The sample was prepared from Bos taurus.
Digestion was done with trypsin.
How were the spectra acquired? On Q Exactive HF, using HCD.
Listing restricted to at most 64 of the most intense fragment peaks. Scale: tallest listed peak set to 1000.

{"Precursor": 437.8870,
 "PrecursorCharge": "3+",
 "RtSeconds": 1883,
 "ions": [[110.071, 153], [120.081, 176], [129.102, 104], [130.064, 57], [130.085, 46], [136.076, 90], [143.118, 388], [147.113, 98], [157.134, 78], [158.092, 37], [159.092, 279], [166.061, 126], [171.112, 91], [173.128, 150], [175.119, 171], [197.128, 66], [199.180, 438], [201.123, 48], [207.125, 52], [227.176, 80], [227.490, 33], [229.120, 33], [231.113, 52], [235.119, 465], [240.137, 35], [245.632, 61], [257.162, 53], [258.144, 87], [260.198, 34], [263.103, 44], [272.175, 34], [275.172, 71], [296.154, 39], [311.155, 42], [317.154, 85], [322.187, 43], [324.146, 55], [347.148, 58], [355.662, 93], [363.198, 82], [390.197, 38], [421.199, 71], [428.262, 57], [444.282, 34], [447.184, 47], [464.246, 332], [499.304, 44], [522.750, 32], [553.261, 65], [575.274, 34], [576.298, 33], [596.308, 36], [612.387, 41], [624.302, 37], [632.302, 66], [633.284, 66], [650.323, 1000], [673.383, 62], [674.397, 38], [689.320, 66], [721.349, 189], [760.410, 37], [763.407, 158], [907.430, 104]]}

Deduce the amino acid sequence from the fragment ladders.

Precursor (3+) at m/z 437.8870: neutral mass 1310.639 Da.

y series, read from the C-terminus, starting from water plus a proton (19.018):
y1 147.113: +128.095 = K
y2 275.172: +128.059 = Q
y3 390.197: +115.025 = D
y4 553.261: +163.064 = Y
y5 624.302: +71.041 = A
y6 721.349: +97.047 = P
y7 907.430: +186.081 = W
Gap from the last y ion to MH+: 404.22 = an unresolved gap

That gives {404.22}WPAYDQK; these steps do not settle the rest.

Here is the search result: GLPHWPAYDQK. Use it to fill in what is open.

404.22: GLPH, 404.217 by calculation
Whole peptide: calculated 1310.641 Da, measured 1310.639.

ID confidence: 0.99
Peaks accounted for: 110.071 (imm H); 129.102 (y1-H2O); 130.085 (y1-NH3); 136.076 (imm Y); 143.118 (a2); 147.113 (y1); 159.092 (imm W); 171.112 (b2); 257.162 (y2-H2O); 258.144 (y2-NH3); 275.172 (y2); 296.154 (b5++); 390.197 (y3); 421.199 (int(PHW)); 447.184 (int(PAYD)); 522.750 (y8++); 553.261 (y4); 624.302 (y5); 721.349 (y6); 907.430 (y7)